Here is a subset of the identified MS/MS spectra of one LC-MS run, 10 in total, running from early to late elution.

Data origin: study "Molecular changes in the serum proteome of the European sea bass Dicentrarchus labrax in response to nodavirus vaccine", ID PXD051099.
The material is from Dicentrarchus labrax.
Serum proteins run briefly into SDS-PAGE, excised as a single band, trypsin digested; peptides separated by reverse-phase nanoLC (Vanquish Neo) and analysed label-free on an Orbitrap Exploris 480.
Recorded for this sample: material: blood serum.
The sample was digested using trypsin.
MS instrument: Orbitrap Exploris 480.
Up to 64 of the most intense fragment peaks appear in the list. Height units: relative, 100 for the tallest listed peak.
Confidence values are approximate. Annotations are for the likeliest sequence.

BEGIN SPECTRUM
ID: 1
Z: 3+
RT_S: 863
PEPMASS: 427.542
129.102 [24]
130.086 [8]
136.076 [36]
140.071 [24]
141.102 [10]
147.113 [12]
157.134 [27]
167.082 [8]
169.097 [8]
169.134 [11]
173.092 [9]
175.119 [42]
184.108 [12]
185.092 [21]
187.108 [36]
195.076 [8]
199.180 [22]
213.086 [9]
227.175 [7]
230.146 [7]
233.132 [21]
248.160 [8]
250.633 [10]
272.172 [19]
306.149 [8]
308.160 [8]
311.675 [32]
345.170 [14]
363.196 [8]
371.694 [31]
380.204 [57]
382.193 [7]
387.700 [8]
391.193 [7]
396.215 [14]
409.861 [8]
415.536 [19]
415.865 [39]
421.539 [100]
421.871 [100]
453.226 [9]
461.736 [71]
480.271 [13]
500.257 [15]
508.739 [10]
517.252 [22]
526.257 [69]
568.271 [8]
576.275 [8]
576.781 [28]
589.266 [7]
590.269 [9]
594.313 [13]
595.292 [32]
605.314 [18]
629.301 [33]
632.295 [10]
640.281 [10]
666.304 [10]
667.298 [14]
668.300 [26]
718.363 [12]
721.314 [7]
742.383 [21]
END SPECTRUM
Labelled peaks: 175.119 -> y1 +R | 230.146 -> y3^2+ +QR | 311.675 -> y4^2+ +Y | 380.204 -> y5^2+ +H | 461.736 -> y6^2+ +Y | 308.160 -> y6^3+ | 526.257 -> y7^2+ +E | 576.781 -> y8^2+ +T | 605.314 -> y4-NH3 | 371.694 -> y5-NH3^2+ | 453.226 -> y6-NH3^2+ | 517.252 -> y7-H2O^2+ | 568.271 -> y8-NH3^2+ | 213.086 -> b2-NH3 | 421.539 -> p-H2O^3+ | 421.871 -> p-NH3^3+ | 136.076 -> Imm-Y
Candidates, best first:
- QTEYHYQRR - confident, 99%
Calculated monoisotopic mass: 1279.6058 Da
Source protein: Matrix metallopeptidase 30 (mmp30, A0A8C4EDA1)
Stretches of unproven order: Q7-R8

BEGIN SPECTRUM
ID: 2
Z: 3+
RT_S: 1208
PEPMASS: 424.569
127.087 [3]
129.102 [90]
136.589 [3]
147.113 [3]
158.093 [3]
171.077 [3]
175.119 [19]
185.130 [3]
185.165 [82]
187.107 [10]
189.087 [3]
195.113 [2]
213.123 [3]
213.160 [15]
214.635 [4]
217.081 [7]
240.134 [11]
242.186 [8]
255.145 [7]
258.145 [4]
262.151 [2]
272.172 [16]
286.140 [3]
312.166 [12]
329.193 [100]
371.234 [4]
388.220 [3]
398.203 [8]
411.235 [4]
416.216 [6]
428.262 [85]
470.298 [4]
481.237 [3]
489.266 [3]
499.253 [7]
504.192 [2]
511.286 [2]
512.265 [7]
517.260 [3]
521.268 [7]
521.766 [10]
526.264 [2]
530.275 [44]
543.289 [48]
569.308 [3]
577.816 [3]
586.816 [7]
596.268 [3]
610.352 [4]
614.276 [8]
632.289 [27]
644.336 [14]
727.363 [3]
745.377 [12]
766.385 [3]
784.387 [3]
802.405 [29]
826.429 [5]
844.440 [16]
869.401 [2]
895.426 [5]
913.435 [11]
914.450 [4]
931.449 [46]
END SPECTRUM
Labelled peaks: 175.119 -> y1 +R | 272.172 -> y2 +P | 136.589 -> y2^2+ | 329.193 -> y3 +G | 428.262 -> y4 +V | 214.635 -> y4^2+ | 543.289 -> y5 +D | 644.336 -> y6 +T | 802.405 -> y8 +GT | 931.449 -> y9 +E | 530.275 -> y10^2+ +K | 586.816 -> y11^2+ +I | 213.160 -> b2 +VI | 470.298 -> b4 +KE | 844.440 -> b8 | 158.093 -> y1-NH3 | 255.145 -> y2-NH3 | 312.166 -> y3-NH3 | 411.235 -> y4-NH3 | 526.264 -> y5-NH3 | 784.387 -> y8-H2O | 913.435 -> y9-H2O | 521.268 -> y10-H2O^2+ | 521.766 -> y10-NH3^2+ | 577.816 -> y11-H2O^2+ | 610.352 -> b6-H2O | 826.429 -> b8-H2O | 185.165 -> a2 | 189.087 -> int(TD-CO) | 217.081 -> int(TD) | 240.134 -> int(KE-H2O) | 242.186 -> int(IK) | 258.145 -> int(KE) | 416.216 -> int(KEGT)
Candidates, best first:
- VIKEGTTDVGPR - confident, 99%
Calculated monoisotopic mass: 1270.6881 Da
Source protein: Complement C3 (LOC127354389, A0A8C4HN87)
Stretches of unproven order: G5-T6

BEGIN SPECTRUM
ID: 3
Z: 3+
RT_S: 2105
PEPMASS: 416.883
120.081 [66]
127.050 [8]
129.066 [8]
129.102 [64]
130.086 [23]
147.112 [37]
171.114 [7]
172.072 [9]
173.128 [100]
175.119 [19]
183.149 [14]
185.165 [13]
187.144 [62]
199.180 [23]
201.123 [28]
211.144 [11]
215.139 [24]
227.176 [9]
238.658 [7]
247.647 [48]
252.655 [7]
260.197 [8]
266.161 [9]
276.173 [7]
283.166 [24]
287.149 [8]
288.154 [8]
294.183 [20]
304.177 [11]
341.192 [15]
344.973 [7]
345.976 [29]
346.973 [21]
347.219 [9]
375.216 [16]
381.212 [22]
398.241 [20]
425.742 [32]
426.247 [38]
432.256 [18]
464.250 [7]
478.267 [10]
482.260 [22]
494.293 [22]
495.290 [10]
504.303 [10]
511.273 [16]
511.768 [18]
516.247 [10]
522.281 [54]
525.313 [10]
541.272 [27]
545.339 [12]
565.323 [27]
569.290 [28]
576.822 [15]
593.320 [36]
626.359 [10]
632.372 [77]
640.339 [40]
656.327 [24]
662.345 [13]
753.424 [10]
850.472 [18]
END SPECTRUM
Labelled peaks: 147.112 -> y1 +K | 294.183 -> y2 +F | 381.212 -> y3 +S | 482.260 -> y4 +T | 569.290 -> y5 +S | 656.327 -> y6 +S | 304.177 -> b2 +FR | 375.216 -> b3 +A | 522.281 -> b4 +F | 593.320 -> b5 +A | 129.102 -> y1-H2O | 130.086 -> y1-NH3 | 276.173 -> y2-H2O | 464.250 -> y4-H2O | 287.149 -> b2-NH3 | 288.154 -> b5-H2O^2+ | 662.345 -> b6-H2O | 347.219 -> a3 | 565.323 -> a5 | 120.081 -> Imm-F
Candidates, best first:
- FRAFASSTSFK - confident, 99%
Calculated monoisotopic mass: 1247.6299 Da
Source protein: Complement component c3b, tandem duplicate 1 (LOC127354096, A0A8C4GSL5)
Stretches of unproven order: F1-R2

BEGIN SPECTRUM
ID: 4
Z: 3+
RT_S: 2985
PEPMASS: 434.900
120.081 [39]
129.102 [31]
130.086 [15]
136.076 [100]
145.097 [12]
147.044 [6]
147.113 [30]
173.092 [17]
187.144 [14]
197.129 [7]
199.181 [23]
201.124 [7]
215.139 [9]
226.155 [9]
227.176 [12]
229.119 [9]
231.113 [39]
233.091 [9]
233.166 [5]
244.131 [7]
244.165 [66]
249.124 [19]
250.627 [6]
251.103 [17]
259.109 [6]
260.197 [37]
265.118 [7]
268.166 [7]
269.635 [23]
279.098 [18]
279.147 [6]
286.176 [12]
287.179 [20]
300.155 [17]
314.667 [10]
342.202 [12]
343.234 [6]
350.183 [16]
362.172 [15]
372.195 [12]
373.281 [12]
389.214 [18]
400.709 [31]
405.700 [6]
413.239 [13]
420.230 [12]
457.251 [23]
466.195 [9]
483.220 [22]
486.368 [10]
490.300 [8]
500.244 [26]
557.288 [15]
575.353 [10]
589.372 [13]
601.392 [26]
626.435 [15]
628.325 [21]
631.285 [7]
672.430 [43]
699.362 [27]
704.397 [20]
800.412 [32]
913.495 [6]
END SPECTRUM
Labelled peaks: 147.113 -> y1 +K | 260.197 -> y2 +L | 420.230 -> y3 +C(cam) | 557.288 -> y4 +H | 279.147 -> y4^2+ | 628.325 -> y5 +A | 314.667 -> y5^2+ | 699.362 -> y6 +A | 350.183 -> y6^2+ | 800.412 -> y7 +T | 400.709 -> y7^2+ | 913.495 -> y8 +L | 457.251 -> y8^2+ | 129.102 -> y1-H2O | 130.086 -> y1-NH3 | 259.109 -> b2-H2O | 372.195 -> b3-H2O | 249.124 -> a2 | 268.166 -> int(LTA-H2O) | 286.176 -> int(LTA) | 120.081 -> Imm-F
Candidates, best first:
- EFILTAAHC(cam)LK - confident, 99%
Calculated monoisotopic mass: 1301.6802 Da
Source protein: C3/C5 convertase (LOC127363596, A0A8C4EH92)
Stretches of unproven order: E1-I3
Likely co-fragmented peptide: KDQQMADLILK, 3+, precursor 434.91. Ions: 244.131 -> b2 | 373.281 -> y3 | 486.368 -> y4 | 500.244 -> b4 | 601.392 -> y5 | 631.285 -> b5 | 672.430 -> y6

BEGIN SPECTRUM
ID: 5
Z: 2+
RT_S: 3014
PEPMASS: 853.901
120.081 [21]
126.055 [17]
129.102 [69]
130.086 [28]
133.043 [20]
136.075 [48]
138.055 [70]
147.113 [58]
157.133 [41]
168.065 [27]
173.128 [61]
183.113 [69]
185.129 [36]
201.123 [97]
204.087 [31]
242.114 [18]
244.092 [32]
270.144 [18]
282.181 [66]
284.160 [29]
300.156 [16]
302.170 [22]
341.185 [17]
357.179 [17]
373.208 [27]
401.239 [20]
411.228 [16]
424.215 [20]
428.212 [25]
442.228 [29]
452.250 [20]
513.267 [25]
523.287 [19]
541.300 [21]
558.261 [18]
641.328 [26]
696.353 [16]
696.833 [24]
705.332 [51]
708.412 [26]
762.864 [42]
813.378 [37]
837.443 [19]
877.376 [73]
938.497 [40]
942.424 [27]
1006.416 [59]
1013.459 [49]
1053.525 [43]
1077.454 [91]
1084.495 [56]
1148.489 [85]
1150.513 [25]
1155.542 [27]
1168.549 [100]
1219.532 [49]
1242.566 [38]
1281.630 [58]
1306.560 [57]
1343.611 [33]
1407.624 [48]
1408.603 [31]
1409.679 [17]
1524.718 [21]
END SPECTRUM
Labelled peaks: 147.113 -> y1 +K | 411.228 -> y3 +TY | 558.261 -> y4 +M(ox) | 705.332 -> y5 +F | 877.376 -> y7 +GD | 1006.416 -> y8 +E | 1077.454 -> y9 +A | 1148.489 -> y10 +A | 1219.532 -> y11 +A | 1306.560 -> y12 +S | 1407.624 -> y13 +T | 201.123 -> b2 +VT | 401.239 -> b4 +VT | 129.102 -> y1-H2O | 130.086 -> y1-NH3 | 641.328 -> y5-CH4SO | 813.378 -> y7-CH4SO | 942.424 -> y8-CH4SO | 1013.459 -> y9-CH4SO | 1084.495 -> y10-CH4SO | 1242.566 -> y12-CH4SO | 1343.611 -> y13-CH4SO | 183.113 -> b2-H2O | 282.181 -> b3-H2O | 541.300 -> b6-H2O | 173.128 -> a2 | 284.160 -> int(TVT-H2O) | 302.170 -> int(TVT) | 120.081 -> Imm-F | 136.075 -> Imm-Y
Candidates, best first:
- VTVTSAAAEGDFM(ox)TYK - confident, 99%
Calculated monoisotopic mass: 1705.7869 Da
Stretches of unproven order: V1-T2, G10-D11, T14-Y15

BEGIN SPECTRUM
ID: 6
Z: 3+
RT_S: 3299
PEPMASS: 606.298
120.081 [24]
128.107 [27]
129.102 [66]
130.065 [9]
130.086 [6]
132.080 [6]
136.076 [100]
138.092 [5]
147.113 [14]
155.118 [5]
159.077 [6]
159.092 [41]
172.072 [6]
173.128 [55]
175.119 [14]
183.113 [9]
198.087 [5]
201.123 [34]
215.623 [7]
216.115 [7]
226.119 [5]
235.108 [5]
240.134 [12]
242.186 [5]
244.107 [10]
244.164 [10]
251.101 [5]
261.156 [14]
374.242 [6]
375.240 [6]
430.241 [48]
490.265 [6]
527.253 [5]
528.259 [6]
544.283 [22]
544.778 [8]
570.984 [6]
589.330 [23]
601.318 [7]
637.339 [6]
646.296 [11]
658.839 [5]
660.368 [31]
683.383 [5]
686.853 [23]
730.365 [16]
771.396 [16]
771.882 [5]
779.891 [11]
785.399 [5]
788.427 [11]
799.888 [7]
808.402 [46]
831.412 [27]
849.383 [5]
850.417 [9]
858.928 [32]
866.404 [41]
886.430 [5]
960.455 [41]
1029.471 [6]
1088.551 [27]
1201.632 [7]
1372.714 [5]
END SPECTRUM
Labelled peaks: 147.113 -> y1 +K | 261.156 -> y2 +N | 374.242 -> y3 +L | 589.330 -> y6 +GSA | 660.368 -> y7 +A | 788.427 -> y8 +Q | 375.240 -> b3 +KVF | 490.265 -> b4 +D | 637.339 -> b5 +F | 866.404 -> b7 +ND | 1029.471 -> b8 +Y | 129.102 -> y1-H2O | 130.086 -> y1-NH3 | 771.396 -> y8-NH3 | 849.383 -> b7-NH3 | 120.081 -> Imm-F | 136.076 -> Imm-Y
Candidates, best first:
- KVFDFNDYQAGSALNK - confident, 99%
Calculated monoisotopic mass: 1815.8792 Da
Source protein: VWFA domain-containing protein (A0A8C4F4P2)
Stretches of unproven order: K1-F3, N6-D7, G11-A13
Likely co-fragmented peptide: VTGWGNLKETWNPSAR, 3+, precursor 605.98. Ions: 175.119 -> y1 | 201.123 -> b2 | 430.241 -> y4 | 544.283 -> y5 | 730.365 -> y6 | 831.412 -> y7 | 960.455 -> y8 | 1088.551 -> y9 | 1201.632 -> y10

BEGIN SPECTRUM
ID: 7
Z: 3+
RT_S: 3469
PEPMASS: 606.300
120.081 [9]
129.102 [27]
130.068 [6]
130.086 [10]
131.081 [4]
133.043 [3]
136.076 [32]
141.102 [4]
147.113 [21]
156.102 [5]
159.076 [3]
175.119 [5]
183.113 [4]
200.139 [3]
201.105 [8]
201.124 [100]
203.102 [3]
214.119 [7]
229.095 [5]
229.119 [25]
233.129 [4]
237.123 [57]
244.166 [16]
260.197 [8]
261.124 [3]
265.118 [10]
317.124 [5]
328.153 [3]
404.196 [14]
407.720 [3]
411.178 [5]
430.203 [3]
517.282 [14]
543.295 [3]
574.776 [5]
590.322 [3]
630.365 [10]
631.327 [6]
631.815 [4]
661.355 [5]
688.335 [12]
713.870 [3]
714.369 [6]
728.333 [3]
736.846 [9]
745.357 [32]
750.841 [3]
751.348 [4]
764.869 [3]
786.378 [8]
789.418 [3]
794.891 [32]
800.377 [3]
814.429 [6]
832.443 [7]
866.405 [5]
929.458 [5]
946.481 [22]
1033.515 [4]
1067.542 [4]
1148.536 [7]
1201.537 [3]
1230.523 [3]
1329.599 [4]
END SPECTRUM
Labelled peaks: 147.113 -> y1 +K | 260.197 -> y2 +L | 1033.515 -> y8 | 1148.536 -> y9 +D | 574.776 -> y9^2+ | 688.335 -> y11^2+ +NL | 745.357 -> y12^2+ +N | 794.891 -> y13^2+ +V | 229.119 -> b2 +DI | 129.102 -> y1-H2O | 130.086 -> y1-NH3 | 736.846 -> y12-NH3^2+ | 786.378 -> y13-NH3^2+ | 201.124 -> a2 | 214.119 -> int(VN) | 229.095 -> int(NN)
Candidates, best first:
- DIVNNLDNMRDEQLK - confident, 99%
Calculated monoisotopic mass: 1815.8785 Da
Source protein: Apolipoprotein Ba (apoba, A0A8C4DSJ0)
Stretches of unproven order: D1-I2, N5-L6, N8-Q13

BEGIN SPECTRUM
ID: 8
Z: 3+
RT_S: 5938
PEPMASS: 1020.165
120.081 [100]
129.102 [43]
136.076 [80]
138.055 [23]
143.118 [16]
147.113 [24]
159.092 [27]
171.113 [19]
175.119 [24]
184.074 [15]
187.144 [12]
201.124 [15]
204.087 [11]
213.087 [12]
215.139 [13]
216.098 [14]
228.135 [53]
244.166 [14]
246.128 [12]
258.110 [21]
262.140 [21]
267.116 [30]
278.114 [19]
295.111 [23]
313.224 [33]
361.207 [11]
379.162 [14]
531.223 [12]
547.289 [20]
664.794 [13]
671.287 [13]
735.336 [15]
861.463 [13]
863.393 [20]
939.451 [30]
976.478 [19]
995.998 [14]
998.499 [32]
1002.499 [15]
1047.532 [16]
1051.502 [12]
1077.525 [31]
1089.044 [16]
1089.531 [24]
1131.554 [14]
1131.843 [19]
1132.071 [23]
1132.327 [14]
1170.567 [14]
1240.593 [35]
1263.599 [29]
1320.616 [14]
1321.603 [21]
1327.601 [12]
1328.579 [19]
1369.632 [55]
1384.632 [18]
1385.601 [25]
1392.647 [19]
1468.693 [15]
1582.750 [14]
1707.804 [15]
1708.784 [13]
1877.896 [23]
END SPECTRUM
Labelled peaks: 147.113 -> y1 +K | 262.140 -> y2 +D | 361.207 -> y3 +V | 547.289 -> y4 +W | 861.463 -> y6 +WK | 1047.532 -> y8 +GE | 1263.599 -> y10 +SE | 1392.647 -> y11 +E | 1707.804 -> y14 +SDI | 1877.896 -> y16 +GL | 939.451 -> y16^2+ | 995.998 -> y17^2+ +I | 1170.567 -> y19^2+ +YW | 171.113 -> b2 +IG | 228.135 -> b3 +G | 129.102 -> y1-H2O | 143.118 -> a2 | 379.162 -> int(YTN) | 136.076 -> Imm-Y | 159.092 -> Imm-W
Candidates, best first:
- IGGLYTNYWIGLSDIESEGEWKWVDK - confident, 99%
Calculated monoisotopic mass: 3057.4760 Da
Source protein: C-type lectin domain-containing protein (LOC127366840, A0A8C4DX03)
Stretches of unproven order: I1-G2, L4-N7, Y8-W9, G11-L12, S13-I15, S17-E18, G19-E20, W21-K22
Likely co-fragmented peptide: MYYNVEYTIQETTC(cam)PK, 2+, precursor 1020.46. Ions: 244.166 -> y2 | 295.111 -> b2 | 671.287 -> b5 | 735.336 -> y6 | 863.393 -> y7 | 976.478 -> y8 | 1077.525 -> y9 | 1240.593 -> y10 | 1369.632 -> y11 | 1468.693 -> y12 | 1582.750 -> y13

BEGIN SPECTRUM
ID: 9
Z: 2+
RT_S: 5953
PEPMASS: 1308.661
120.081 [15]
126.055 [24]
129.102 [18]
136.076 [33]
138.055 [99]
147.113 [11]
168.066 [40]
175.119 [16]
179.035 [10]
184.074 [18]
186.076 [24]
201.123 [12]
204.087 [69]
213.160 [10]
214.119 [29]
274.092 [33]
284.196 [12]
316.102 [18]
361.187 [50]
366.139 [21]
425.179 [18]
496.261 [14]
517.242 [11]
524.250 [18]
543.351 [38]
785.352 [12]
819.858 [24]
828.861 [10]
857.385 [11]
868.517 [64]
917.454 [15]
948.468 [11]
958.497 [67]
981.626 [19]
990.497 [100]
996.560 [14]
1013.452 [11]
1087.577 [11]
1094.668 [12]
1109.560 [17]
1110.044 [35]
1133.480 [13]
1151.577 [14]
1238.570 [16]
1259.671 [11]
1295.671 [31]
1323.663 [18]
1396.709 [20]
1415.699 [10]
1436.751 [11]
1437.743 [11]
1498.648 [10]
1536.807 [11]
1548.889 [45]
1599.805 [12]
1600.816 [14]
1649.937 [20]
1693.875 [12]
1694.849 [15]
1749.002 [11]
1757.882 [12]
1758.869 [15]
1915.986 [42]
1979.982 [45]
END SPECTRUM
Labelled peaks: 175.119 -> y1 +R | 996.560 -> y8 | 1295.671 -> y11 +PSD | 1396.709 -> y12 +T | 1979.982 -> y17 | 990.497 -> y17^2+ | 214.119 -> b2 +VN | 361.187 -> b3 +F | 524.250 -> b4 +Y | 1915.986 -> y17-CH4SO | 958.497 -> y17-CH4SO^2+ | 425.179 -> int(NFY) | 120.081 -> Imm-F | 136.076 -> Imm-Y
Candidates, best first:
- VNFYIPPM(ox)EITPSDMTYLILSR - fairly confident, 90%
Calculated monoisotopic mass: 2615.3015 Da
Source protein: Complement C3 (LOC127354389, A0A8C4HN87)
Stretches of unproven order: V1-N2, P6-I10, P12-D14, M15-S21

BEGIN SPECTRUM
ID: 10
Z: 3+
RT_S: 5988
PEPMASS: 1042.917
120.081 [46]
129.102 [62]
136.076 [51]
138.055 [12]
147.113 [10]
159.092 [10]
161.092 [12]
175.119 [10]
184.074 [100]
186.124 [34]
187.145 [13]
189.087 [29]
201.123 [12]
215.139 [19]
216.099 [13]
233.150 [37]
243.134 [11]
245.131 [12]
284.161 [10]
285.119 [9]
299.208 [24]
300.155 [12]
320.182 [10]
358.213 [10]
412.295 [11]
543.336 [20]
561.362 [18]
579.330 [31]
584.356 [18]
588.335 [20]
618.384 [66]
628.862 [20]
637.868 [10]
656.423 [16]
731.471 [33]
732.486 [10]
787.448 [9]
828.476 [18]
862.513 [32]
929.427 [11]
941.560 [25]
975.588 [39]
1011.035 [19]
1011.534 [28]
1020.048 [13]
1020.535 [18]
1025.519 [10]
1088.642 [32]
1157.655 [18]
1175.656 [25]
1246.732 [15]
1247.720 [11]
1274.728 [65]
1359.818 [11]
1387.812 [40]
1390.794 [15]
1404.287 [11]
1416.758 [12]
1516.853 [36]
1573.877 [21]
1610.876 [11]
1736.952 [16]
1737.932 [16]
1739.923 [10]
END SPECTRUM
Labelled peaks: 233.150 -> y2 +TL | 320.182 -> y3 +S | 561.362 -> y5 +KI | 618.384 -> y6 +G | 731.471 -> y7 +L | 862.513 -> y8 +M | 975.588 -> y9 +L | 1390.794 -> y13 | 1610.876 -> y15 +GY | 1739.923 -> y16 +E | 201.123 -> b2 +LS | 584.356 -> b5 +INR | 828.476 -> b7 +PF | 941.560 -> b8 +L | 1088.642 -> b9 +F | 1175.656 -> b10 +S | 588.335 -> b10^2+ | 1274.728 -> b11 +V | 637.868 -> b11^2+ | 1387.812 -> b12 +I | 1516.853 -> b13 +E | 1573.877 -> b14 +G | 787.448 -> b14^2+ | 1736.952 -> b15 +Y | 1020.048 -> b18^2+ +SNT | 1404.287 -> b25^2+ | 215.139 -> y2-H2O | 284.161 -> b5-NH3^2+ | 1157.655 -> b10-H2O | 579.330 -> b10-H2O^2+ | 628.862 -> b11-H2O^2+ | 1011.035 -> b18-H2O^2+ | 1011.534 -> b18-NH3^2+ | 1246.732 -> a11 | 1359.818 -> a12 | 161.092 -> int(ST-CO) | 186.124 -> int(GK) | 189.087 -> int(ST) | 216.099 -> int(NT) | 243.134 -> int(IE) | 245.131 -> int(PF) | 299.208 -> int(LGK) | 300.155 -> int(IEG) | 358.213 -> int(PFL) | 412.295 -> int(LGKI) | 120.081 -> Imm-F | 136.076 -> Imm-Y
Candidates, best first:
- LSINRPFLFSVIEGYSNTILMLGKISTL - confident, 99%
Calculated monoisotopic mass: 3125.7199 Da
Source protein: Angiotensinogen (agt, A0A8C4E112)
Stretches of unproven order: L1-S2, I3-R5, P6-F7, S16-T18, K24-I25, T27-L28